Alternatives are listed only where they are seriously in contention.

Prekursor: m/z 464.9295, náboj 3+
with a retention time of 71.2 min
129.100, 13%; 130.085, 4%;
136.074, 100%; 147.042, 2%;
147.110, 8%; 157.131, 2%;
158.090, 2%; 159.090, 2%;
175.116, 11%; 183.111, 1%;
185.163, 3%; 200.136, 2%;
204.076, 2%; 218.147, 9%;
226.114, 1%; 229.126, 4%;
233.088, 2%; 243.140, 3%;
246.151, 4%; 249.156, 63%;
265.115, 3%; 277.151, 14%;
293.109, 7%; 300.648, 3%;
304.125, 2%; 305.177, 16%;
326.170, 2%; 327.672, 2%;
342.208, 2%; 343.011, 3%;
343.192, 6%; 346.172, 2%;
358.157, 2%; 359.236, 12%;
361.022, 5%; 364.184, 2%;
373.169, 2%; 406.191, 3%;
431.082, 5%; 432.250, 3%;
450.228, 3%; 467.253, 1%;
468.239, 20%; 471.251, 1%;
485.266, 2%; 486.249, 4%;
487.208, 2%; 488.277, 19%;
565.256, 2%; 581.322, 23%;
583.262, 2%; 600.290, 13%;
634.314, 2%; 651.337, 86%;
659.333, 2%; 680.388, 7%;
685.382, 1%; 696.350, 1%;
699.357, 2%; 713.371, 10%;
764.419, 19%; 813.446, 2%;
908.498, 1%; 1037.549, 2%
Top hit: LNKEDIVLYSAK (confidence 50%); else LNKEDLVLYSAK (confidence 50%)
The sequence fits with Ile and with Leu.
Matched peaks (first sequence): 129.100 is y1-H2O; 130.085 is y1-NH3; 136.074 is Y immonium; 147.110 is y1; 200.136 is a2; 218.147 is y2; 243.140 is int NK; 249.156 is int LY-CO; 277.151 is int LY; 300.648 is b5²⁺; 305.177 is y3; 346.172 is int LYS-H2O; 358.157 is int EDI; 364.184 is int LYS; 373.169 is int KED; 450.228 is y4-H2O; 467.253 is b4-H2O; 468.239 is y4; 485.266 is b4; 486.249 is int KEDI; 487.208 is int NKED; 581.322 is y5; 583.262 is b5-NH3; 600.290 is b5; 680.388 is y6; 685.382 is a6; 696.350 is b6-NH3; 713.371 is b6; 908.498 is y8

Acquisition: The sample: organism: Nicotiana benthamiana. The peptides come from proteins digested with trypsin. Acquisition: HCD on Orbitrap Exploris 480.